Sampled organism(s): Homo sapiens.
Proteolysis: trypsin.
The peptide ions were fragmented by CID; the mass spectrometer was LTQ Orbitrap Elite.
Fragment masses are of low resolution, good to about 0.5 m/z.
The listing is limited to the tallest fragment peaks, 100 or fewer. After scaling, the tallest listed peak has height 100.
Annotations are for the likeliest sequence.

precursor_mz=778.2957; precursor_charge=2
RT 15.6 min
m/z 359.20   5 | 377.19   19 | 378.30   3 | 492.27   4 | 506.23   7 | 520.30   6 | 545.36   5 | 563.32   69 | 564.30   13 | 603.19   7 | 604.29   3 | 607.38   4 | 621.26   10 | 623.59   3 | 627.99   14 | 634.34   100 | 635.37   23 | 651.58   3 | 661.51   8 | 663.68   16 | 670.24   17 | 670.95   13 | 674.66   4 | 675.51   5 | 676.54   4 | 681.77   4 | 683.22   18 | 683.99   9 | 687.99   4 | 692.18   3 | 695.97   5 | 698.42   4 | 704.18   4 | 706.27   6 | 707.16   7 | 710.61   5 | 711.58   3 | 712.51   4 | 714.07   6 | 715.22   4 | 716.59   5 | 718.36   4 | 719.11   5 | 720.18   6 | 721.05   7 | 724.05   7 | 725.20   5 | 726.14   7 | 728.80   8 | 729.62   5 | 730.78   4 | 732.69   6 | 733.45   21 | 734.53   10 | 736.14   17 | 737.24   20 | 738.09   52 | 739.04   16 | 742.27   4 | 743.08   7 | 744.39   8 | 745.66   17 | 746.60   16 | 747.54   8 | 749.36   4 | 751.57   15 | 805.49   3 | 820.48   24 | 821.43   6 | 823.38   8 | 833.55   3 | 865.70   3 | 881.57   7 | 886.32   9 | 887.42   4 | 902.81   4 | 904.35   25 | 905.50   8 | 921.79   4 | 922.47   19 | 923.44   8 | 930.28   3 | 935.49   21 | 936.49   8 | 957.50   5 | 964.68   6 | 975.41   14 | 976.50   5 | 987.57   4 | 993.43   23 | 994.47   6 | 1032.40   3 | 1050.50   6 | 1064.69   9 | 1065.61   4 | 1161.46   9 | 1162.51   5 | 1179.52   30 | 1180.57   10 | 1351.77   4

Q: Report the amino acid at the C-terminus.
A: Arginine, symbol R.

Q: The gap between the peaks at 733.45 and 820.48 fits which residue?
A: The two peaks differ by 87.03; this matches serine (S), residue mass 87.03.

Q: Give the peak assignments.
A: b(3) or y(3) (377.19) | b(4) (492.27) | y(4) (506.23) | y(5)-H2O (545.36) | y(5) (563.32) | y(5) M+1 (564.30) | b(5)-H2O (603.19) | b(5)-H2O M+1 (604.29) | b(5) (621.26) | y(6) (634.34) | y(6) M+1 (635.37) | y(12)²⁺ (670.24) | b(6)-H2O (718.36) | y(7) (733.45) | y(7) M+1 (734.53) | b(6) (736.14) | y(8) (820.48) | y(8) M+1 (821.43) | b(7) (823.38) | b(8)-H2O (904.35) | b(8)-H2O M+1 (905.50) | b(8) (922.47) | b(8) M+1 (923.44) | y(9) (935.49) | y(9) M+1 (936.49) | b(9)-H2O (975.41) | b(9)-H2O M+1 (976.50) | b(9) (993.43) | b(9) M+1 (994.47) | b(10)-H2O (1032.40) | b(10) (1050.50) | b(11)-H2O (1161.46) | y(11) (1179.52) | y(11) M+1 (1180.57)

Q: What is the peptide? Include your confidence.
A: DTC(cam)DEDSVAGESDR
Assignment confidence: near certain, 99%
Competing matches: -

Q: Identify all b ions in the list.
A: b4, b5, b6, b7, b8, b9 and b10.

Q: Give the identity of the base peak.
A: m/z 634.34 is identified as y(6), representing the last 6 residues (AGESDR), charge 1+.

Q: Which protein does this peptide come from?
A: BCL11 transcription factor A (BCL11A, Q9H165), residues 583 to 596.

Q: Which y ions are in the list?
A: y4, y5, y6, y7, y8, y9, y11 and y12.